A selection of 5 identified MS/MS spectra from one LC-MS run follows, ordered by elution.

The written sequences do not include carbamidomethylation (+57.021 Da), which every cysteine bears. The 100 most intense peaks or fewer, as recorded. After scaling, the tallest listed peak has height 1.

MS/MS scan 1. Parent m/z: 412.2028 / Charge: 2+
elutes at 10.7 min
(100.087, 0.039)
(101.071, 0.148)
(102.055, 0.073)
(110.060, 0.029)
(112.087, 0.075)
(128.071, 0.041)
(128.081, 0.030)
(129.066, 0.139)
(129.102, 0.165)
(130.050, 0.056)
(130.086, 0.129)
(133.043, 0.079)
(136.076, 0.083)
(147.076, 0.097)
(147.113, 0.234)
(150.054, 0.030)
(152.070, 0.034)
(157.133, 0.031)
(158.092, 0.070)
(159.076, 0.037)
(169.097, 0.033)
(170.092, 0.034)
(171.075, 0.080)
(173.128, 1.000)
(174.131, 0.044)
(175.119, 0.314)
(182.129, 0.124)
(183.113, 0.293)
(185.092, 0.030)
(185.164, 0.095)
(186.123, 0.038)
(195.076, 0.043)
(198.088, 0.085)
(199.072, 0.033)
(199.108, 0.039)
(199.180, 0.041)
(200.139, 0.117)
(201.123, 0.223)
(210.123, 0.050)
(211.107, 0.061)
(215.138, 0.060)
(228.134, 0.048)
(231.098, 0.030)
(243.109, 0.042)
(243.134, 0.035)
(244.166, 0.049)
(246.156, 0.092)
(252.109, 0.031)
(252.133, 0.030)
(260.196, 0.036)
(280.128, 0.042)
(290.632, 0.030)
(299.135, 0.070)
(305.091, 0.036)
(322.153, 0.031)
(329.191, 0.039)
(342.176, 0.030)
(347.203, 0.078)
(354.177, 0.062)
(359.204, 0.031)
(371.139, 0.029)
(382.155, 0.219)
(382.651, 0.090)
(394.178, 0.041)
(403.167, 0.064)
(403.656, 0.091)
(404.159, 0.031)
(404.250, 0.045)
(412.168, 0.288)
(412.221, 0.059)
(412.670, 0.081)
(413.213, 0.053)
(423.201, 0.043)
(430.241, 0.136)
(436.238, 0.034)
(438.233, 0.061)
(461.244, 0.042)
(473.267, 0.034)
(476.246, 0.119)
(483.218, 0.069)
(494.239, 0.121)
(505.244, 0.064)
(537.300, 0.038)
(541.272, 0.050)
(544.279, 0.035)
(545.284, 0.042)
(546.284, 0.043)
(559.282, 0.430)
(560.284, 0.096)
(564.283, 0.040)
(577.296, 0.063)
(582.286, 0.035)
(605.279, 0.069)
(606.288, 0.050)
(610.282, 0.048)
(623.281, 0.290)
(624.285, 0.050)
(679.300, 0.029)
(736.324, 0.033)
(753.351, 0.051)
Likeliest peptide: SLEATM[Oxidation]R
Reliability: fairly confident
Modifications: oxidation on M6
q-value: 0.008
Neutral mass: 822.391 Da
Peaks accounted for: a2 173.13; y5-CH4SO 559.28; y1 175.12; b2-H2O 183.11; y5 623.28; b2 201.12; y4-CH4SO 430.24; y4 494.24; y5-CH4SO isotope 560.28; Imm-R-NH3 112.09; Imm-E 102.06; y1-NH3 158.09; y5 isotope 624.29; a2 isotope 174.13; y3 423.20; y3-CH4SO 359.20; y2 322.15

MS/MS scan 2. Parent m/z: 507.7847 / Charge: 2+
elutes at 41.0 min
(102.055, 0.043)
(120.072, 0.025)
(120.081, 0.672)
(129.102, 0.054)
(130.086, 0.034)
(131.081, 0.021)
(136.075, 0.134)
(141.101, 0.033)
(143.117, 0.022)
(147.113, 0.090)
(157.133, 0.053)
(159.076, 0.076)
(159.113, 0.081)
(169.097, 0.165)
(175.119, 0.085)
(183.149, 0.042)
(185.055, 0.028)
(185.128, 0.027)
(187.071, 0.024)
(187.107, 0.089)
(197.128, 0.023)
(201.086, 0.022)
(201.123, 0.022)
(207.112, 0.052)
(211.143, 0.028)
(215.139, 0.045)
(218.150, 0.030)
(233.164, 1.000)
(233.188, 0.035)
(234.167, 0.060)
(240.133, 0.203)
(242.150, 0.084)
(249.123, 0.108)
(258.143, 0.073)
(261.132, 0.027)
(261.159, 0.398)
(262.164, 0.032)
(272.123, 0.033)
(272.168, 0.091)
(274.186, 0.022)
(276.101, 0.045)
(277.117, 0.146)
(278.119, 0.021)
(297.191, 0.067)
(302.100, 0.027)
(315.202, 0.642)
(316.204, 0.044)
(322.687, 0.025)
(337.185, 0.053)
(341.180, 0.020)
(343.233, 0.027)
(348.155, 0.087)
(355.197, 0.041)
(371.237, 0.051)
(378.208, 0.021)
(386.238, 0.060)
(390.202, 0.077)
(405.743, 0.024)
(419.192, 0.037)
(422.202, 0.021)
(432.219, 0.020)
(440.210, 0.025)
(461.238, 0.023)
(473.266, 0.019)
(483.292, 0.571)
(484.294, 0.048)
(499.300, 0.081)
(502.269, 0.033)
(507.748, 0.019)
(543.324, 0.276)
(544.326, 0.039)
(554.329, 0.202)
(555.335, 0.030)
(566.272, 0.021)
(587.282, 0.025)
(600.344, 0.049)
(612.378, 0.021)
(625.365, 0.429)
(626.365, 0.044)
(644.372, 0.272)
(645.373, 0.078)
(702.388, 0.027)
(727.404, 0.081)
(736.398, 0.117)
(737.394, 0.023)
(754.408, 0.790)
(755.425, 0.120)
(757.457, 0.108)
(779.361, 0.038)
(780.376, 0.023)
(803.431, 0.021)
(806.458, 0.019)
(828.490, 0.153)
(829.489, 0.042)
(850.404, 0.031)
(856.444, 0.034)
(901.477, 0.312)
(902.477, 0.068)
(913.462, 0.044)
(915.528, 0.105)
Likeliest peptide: IFEAAPAPAK
Reliability: confident
Modifications: none
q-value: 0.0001
Neutral mass: 1013.555 Da
Peaks accounted for: a2 233.16; y8 754.41; Imm-F 120.08; y3 315.20; y5 483.29; y7 625.37; b2 261.16; y9 901.48; internal AAP 240.13; y6 554.33; internal AP 169.10; internal FE 277.12; y8-H2O 736.40; internal FE-CO 249.12; y1 147.11; internal FEA 348.16; y5^2+ 242.15; b3 390.20; y9 isotope 902.48; y3-H2O 297.19; a2 isotope 234.17; y4 386.24; y1-H2O 129.10; internal APAP 337.19; y5 isotope 484.29; y3 isotope 316.20; y7 isotope 626.37; Imm-E 102.06; internal FEAA 419.19; y1-NH3 130.09; internal EAA 272.12; internal AP-CO 141.10; b2 isotope 262.16; y2 218.15; y6 isotope 555.34; b4 461.24; internal EA 201.09; y2-NH3 201.12; internal FE isotope 278.12
Looks chimeric with: VSAITPATVR/2 at m/z 507.80, with y1 175.12; b2 187.11; b3 258.14; y2 274.19; y5 543.32; y6 644.37; y7 757.46; y8 828.49; y9 915.53

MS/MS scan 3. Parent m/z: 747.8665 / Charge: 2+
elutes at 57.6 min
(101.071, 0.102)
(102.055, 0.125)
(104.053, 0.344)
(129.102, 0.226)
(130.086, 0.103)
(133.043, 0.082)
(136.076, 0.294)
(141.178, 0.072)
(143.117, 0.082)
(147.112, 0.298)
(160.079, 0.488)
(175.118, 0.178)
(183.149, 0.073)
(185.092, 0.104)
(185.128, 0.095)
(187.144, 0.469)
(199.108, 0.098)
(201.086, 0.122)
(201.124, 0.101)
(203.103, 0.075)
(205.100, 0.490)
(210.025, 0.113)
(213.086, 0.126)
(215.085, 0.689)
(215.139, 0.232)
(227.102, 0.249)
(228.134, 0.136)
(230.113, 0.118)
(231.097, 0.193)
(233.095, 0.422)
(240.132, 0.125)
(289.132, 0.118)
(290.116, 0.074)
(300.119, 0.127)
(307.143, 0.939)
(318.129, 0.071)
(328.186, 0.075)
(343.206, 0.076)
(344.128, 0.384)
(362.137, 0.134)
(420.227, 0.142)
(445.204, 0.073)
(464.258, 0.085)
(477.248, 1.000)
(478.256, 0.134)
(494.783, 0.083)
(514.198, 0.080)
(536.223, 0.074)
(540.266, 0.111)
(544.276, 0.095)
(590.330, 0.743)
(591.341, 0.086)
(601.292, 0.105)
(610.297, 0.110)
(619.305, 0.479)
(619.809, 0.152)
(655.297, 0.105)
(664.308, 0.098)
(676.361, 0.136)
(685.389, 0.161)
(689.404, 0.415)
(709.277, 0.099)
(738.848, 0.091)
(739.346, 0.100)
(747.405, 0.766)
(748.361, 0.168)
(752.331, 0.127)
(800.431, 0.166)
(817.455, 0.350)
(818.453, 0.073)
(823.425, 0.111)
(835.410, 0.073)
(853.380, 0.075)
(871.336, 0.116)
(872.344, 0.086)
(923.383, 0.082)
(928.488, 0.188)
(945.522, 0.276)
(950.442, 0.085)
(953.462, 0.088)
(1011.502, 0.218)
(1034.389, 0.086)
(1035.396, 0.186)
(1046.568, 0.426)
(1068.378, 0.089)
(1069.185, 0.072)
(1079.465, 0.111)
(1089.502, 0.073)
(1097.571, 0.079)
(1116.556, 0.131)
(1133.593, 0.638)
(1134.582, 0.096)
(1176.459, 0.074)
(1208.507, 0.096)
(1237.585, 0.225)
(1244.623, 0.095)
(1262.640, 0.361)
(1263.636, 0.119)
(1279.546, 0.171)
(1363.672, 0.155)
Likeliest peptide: MTESTQQVLGICK
Reliability: confident
Modifications: only the fixed ones
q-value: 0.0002
Neutral mass: 1493.718 Da
Peaks accounted for: y4 477.25; y2 307.14; y5 590.33; b2-H2O 215.09; y10 1133.59; a2 205.10; y9 1046.57; b2 233.10; y6 689.40; b3-H2O 344.13; y11 1262.64; y7 817.46; Imm-M 104.05; y1 147.11; y8 945.52; y1-H2O 129.10; internal TE 231.10; y8-NH3 928.49; y7-NH3 800.43; y12 1363.67; y3 420.23; internal QV 228.13; b3 362.14; y10-NH3 1116.56; internal TES-H2O 300.12; internal TE-H2O 213.09; Imm-E 102.06; y11 isotope 1263.64; y2-H2O 289.13; internal TQ 230.11; y1-NH3 130.09; Imm-Q 101.07; p-NH3^2+ 739.35; y11-H2O 1244.62; Imm-C(cam) 133.04; internal TE-CO 203.10; y2-NH3 290.12; internal STQQ 445.20; y7 isotope 818.45; internal TES 318.13

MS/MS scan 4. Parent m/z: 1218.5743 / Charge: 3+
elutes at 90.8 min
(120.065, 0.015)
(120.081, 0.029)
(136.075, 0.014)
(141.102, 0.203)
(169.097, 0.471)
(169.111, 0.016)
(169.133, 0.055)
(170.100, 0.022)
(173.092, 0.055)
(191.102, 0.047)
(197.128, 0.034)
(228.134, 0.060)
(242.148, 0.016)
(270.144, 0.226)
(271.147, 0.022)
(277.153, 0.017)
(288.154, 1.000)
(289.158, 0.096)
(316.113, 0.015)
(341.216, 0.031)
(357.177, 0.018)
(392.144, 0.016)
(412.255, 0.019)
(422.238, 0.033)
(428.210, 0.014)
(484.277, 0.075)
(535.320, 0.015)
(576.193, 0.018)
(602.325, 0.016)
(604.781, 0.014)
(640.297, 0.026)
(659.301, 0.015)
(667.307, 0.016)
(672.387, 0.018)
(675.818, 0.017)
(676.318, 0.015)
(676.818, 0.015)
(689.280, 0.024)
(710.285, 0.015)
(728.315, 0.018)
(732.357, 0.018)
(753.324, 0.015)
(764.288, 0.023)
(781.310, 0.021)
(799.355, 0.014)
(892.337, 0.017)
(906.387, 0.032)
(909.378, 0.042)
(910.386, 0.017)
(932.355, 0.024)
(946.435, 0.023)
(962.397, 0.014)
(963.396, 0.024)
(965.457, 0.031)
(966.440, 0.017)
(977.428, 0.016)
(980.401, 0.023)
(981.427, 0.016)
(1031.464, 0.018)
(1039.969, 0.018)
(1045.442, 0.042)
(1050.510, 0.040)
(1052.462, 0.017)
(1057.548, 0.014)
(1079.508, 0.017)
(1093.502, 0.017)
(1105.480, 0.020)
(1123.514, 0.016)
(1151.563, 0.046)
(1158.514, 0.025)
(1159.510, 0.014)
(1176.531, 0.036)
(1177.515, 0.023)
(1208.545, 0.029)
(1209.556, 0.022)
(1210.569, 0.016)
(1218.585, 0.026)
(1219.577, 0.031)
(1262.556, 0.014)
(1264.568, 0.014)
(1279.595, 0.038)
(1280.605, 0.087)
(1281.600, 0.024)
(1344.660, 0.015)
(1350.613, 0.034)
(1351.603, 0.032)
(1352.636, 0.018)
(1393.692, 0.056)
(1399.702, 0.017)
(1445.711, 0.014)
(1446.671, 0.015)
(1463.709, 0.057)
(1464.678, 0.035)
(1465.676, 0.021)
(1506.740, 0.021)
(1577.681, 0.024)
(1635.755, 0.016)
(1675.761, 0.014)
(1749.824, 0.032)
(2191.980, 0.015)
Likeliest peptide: VQLADKYM[Oxidation]NEAALGDANADAIAQGNFFEDAPVPAT
Reliability: confident
Modifications: oxidation on M8
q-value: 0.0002
Neutral mass: 3652.701 Da
Peaks accounted for: y3 288.15; internal AP 169.10; y3-H2O 270.14; internal AP-CO 141.10; y3 isotope 289.16; y5 484.28; b2 228.13; b13 1463.71; y2-H2O 173.09; internal PV-CO 169.13; y2 191.10; b11 1279.60; internal PV 197.13; b12 1350.61; b3 341.22; b8 965.46; b10 1208.55; Imm-F 120.08; b11^2+ 640.30; y9 946.44; b10 isotope 1209.56; internal AP isotope 170.10; y3-H2O isotope 271.15; b4 412.26; b13^2+ 732.36; internal ALGD 357.18; b12^2+ 675.82; b9 1079.51; y10 1093.50; b13-CH4SO 1399.70; b12-NH3^2+ 667.31; internal QL 242.15; b10 2nd isotope 1210.57; b15 1635.76; internal FED 392.14; y1 120.07; internal EDA 316.11; b13-NH3 1446.67; b12^2+ isotope 676.32; b12^2+ 2nd isotope 676.82; b10^2+ 604.78; b13-H2O 1445.71; Imm-Y 136.08; y12 1264.57; b11-NH3 1262.56; internal QLAD 428.21

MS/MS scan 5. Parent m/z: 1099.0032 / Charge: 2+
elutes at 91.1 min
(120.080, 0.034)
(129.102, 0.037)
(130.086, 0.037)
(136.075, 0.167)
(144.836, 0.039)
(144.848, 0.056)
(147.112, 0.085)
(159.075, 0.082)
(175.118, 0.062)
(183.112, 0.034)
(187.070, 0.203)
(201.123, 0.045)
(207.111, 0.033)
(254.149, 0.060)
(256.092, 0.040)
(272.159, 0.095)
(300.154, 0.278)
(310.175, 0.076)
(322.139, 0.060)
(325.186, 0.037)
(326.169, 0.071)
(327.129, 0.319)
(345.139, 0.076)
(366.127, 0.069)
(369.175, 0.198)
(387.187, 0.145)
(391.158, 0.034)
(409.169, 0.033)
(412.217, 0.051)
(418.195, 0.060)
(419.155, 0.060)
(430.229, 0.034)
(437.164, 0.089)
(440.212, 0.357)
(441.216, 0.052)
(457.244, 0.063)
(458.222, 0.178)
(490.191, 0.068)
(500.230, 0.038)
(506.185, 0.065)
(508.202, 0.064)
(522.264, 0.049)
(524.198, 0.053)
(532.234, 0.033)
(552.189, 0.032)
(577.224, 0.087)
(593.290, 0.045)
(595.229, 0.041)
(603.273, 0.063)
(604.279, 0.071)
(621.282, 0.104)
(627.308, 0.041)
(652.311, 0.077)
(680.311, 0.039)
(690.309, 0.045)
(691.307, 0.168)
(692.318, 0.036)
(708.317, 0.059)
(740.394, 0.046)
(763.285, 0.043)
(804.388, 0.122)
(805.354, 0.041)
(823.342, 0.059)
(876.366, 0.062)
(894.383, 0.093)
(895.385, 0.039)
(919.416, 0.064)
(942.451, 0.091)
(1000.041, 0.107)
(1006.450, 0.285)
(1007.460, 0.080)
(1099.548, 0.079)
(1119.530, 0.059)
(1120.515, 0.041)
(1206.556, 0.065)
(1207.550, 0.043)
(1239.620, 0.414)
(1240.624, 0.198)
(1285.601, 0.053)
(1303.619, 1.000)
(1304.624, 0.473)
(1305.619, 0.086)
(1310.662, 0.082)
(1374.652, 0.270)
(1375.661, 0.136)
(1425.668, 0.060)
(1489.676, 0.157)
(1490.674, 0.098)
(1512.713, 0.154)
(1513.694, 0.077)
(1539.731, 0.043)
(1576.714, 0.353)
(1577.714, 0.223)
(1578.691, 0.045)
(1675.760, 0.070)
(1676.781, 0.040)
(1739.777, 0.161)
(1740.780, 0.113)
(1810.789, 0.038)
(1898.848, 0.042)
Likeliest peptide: DALSAYSDAPSISDLSM[Oxidation]FYK
Reliability: confident
Modifications: oxidation on M17
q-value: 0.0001
Neutral mass: 2195.992 Da
Peaks accounted for: y11 1303.62; y11 isotope 1304.62; y11-CH4SO 1239.62; b5-H2O 440.21; y14 1576.71; y8 1006.45; b3 300.15; y12 1374.65; y14 isotope 1577.71; b2 187.07; b4-H2O 369.18; y11-CH4SO isotope 1240.62; b5 458.22; y5 691.31; Imm-Y 136.08; y15 1739.78; y13 1489.68; y14-CH4SO 1512.71; b4 387.19; y12 isotope 1375.66; y6 804.39; y15 isotope 1740.78; b6 621.28; y13 isotope 1490.67; a3 272.16; b9 894.38; y8-CH4SO 942.45; internal AYSD 437.16; y11 2nd isotope 1305.62; y1 147.11; y12-CH4SO 1310.66; a2 159.08; y8 isotope 1007.46; y11^2+ 652.31; y2 310.18; y4 604.28; internal YSD 366.13; y10 1206.56; y7 919.42; b6-H2O 603.27; y3 457.24; b9-H2O 876.37; internal SAY 322.14; b7 708.32; b8 823.34; y9 1119.53; y11-H2O 1285.60; b5-H2O isotope 441.22; y6-CH4SO 740.39; b7-H2O 690.31; internal LS 201.12; a6 593.29; y10 isotope 1207.55; y5-CH4SO 627.31; b9 isotope 895.39; internal PSISD 500.23; y16 1810.79; y1-NH3 130.09; y1-H2O 129.10; a5 430.23; Imm-F 120.08; internal LS-H2O 183.11; internal SAYS 409.17

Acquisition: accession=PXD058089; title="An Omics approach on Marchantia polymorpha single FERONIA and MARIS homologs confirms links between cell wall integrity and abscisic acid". Material from Marchantia polymorpha was analysed. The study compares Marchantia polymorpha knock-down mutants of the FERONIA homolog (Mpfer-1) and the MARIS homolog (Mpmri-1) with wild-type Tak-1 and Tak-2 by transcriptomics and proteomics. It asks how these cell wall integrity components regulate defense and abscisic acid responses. Conditions of this sample: run type: fraction series; material: thallus with rhizoids; pooled conditions: Tak-1, Tak-2, Mpfer-1, Mpmri-1; extract: strong cation exchange fractionation; fraction: SCX fraction 5. The sample was digested using trypsin. Spectra were recorded on Q Exactive Plus using HCD fragmentation.